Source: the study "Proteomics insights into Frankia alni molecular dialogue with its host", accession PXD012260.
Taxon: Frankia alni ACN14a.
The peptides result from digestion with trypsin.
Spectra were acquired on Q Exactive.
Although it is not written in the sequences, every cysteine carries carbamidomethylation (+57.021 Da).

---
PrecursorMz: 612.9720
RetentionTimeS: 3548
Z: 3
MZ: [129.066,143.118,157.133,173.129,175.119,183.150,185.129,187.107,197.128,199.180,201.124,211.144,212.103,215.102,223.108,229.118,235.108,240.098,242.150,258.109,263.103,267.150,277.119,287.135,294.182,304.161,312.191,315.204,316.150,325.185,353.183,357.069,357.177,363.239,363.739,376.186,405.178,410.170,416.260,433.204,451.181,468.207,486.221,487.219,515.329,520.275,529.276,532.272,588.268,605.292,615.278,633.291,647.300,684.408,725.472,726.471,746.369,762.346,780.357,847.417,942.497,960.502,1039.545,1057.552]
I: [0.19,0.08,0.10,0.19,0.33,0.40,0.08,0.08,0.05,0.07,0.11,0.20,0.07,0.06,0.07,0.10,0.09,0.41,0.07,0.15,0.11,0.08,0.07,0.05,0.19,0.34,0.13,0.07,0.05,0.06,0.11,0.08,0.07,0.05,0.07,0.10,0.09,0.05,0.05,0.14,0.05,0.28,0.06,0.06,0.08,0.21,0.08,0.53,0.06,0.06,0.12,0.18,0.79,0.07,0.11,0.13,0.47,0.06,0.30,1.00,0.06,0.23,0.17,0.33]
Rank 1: EQLDFFPLTVDVEER
Posterior probability: 99%
Not ruled out: none close
Formula: C83H125N19O28 | Intensity explained: 82% | Bond coverage: 12 of 14 | Protein's organism: Frankia alni | Measured neutral mass: 1835.894 Da | Order taken from the database: E1-Q2, L3-D4
Peak labels: 173.13 [int TV-CO], 175.12 [y1], 183.15 [int PL-CO], 187.11 [int VD-CO], 201.12 [int TV], 211.14 [int PL], 215.10 [int VD], 229.12 [int LD], 235.11 [int DF-CO], 240.10 [b2-H2O], 242.15 [int QL], 258.11 [b2], 263.10 [int DF], 287.14 [y2-NH3], 294.18 [int PLT-H2O], 304.16 [y2], 312.19 [int PLT], 316.15 [int TVD], 353.18 [b3-H2O], 357.18 [int QLD], 376.19 [int LDF], 410.17 [int DFF], 433.20 [y3], 468.21 [b4-H2O], 486.22 [b4], 520.28 [y9-H2O²⁺], 529.28 [y9²⁺], 532.27 [y4], 605.29 [a5], 615.28 [b5-H2O], 633.29 [b5], 647.30 [y5], 746.37 [y6], 762.35 [b6-H2O], 780.36 [b6], 847.42 [y7], 942.50 [y8-H2O], 960.50 [y8], 1039.55 [y9-H2O], 1057.55 [y9]